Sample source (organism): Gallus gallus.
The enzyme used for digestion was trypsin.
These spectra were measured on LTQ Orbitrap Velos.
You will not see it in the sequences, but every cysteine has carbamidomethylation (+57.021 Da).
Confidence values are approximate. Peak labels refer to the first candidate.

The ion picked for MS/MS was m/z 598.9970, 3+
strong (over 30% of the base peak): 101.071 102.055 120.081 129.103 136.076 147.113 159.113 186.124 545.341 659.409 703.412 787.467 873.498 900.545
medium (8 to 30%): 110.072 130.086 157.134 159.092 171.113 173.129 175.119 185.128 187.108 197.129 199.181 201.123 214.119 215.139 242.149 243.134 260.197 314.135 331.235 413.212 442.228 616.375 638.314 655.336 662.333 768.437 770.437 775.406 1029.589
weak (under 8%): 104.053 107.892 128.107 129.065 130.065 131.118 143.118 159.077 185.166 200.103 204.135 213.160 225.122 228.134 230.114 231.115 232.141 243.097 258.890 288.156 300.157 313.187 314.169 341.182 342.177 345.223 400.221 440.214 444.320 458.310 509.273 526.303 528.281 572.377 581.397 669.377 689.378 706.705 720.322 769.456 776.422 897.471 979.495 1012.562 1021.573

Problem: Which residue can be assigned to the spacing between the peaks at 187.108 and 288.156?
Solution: A difference of 101.048 is observed; it matches threonine (T), residue mass 101.048.

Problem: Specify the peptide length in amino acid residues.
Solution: Residues: 18.

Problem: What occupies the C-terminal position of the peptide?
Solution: It is arginine (R).

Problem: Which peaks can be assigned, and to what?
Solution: y1 +R at 175.119, y2 +G at 232.141, y3 +L at 345.223, y4 +L at 458.310, y5 +S at 545.341, y6 +A at 616.375, y7 +S at 703.412, b2 +SV at 187.108, b3 +T at 288.156, b8 at 775.406, b10 +FG at 979.495, a2 at 159.113, internal PSGV at 341.182, immonium F at 120.081

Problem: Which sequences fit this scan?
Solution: SVTPSGVFFGLSASLLGR - 99%

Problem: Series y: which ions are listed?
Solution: y1, y2, y3, y4, y5, y6 and y7.

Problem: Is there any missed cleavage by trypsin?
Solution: The peptide contains none.